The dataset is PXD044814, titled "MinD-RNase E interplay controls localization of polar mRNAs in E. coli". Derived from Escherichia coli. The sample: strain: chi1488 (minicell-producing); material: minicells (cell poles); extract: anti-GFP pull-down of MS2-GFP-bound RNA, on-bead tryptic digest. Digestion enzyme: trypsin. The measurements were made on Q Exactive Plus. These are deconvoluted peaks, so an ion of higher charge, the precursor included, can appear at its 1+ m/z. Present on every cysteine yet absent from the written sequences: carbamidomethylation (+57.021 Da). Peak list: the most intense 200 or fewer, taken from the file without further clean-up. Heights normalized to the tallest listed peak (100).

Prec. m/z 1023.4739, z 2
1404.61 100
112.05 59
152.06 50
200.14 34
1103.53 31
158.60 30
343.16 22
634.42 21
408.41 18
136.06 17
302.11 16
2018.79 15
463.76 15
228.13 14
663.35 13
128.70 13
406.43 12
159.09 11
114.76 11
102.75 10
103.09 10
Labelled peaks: 1103.53 -> y10, 1404.61 -> y13, 228.13 -> b2, 343.16 -> b3, 200.14 -> a2, 302.11 -> DW internal, 159.09 -> imm(W)
Best hit: NIDWLDGEGNDQVQESVK
Match probability: 0.60
Other possibilities: none
Precursor neutral mass: 2044.933 Da